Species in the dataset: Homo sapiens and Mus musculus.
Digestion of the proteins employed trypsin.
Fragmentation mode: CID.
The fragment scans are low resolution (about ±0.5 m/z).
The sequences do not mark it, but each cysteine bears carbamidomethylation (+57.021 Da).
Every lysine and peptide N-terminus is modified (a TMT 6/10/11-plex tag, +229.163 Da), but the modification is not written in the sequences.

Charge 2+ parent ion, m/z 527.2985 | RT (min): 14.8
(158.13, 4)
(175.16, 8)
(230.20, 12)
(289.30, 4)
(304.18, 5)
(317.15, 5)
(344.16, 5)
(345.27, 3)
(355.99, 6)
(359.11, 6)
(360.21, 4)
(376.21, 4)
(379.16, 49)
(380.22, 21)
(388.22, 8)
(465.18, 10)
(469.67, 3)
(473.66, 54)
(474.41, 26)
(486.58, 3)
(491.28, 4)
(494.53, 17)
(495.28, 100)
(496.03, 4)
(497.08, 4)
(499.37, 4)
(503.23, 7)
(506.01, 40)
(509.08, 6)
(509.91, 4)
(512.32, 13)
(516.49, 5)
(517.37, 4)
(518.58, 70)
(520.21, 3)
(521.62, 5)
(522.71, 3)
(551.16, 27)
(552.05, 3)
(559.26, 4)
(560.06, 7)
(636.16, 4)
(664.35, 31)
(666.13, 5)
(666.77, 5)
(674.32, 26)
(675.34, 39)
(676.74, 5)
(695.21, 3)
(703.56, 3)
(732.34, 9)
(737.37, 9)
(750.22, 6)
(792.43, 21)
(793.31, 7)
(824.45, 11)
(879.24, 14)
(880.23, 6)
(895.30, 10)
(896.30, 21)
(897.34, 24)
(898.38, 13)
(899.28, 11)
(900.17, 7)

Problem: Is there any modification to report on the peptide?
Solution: No, there is none to report.

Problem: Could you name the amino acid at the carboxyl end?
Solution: It is arginine (R).

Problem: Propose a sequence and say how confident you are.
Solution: SAYIQSR, probability 95%

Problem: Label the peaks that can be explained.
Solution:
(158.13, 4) y1-17
(175.16, 8) y1
(230.20, 12) ?
(289.30, 4) a1
(304.18, 5) ?
(317.15, 5) b1
(344.16, 5) ?
(345.27, 3) ?
(355.99, 6) ?
(359.11, 6) ?
(360.21, 4) ?
(376.21, 4) ?
(379.16, 49) ?
(380.22, 21) ?
(388.22, 8) b2
(465.18, 10) ?
(469.67, 3) ?
(473.66, 54) ?
(474.41, 26) ?
(486.58, 3) ?
(491.28, 4) ?
(494.53, 17) ?
(495.28, 100) ?
(496.03, 4) ?
(497.08, 4) ?
(499.37, 4) ?
(503.23, 7) y4
(506.01, 40) ?
(509.08, 6) ?
(509.91, 4) ?
(512.32, 13) ?
(516.49, 5) ?
(517.37, 4) ?
(518.58, 70) prec-18^2
(520.21, 3) ?
(521.62, 5) ?
(522.71, 3) ?
(551.16, 27) b3
(552.05, 3) b3 M+1
(559.26, 4) ?
(560.06, 7) ?
(636.16, 4) ?
(664.35, 31) b4
(666.13, 5) ?
(666.77, 5) ?
(674.32, 26) ?
(675.34, 39) ?
(676.74, 5) ?
(695.21, 3) ?
(703.56, 3) ?
(732.34, 9) ?
(737.37, 9) y6
(750.22, 6) ?
(792.43, 21) b5
(793.31, 7) b5 M+1
(824.45, 11) ?
(879.24, 14) ?
(880.23, 6) ?
(895.30, 10) ?
(896.30, 21) ?
(897.34, 24) ?
(898.38, 13) ?
(899.28, 11) ?
(900.17, 7) ?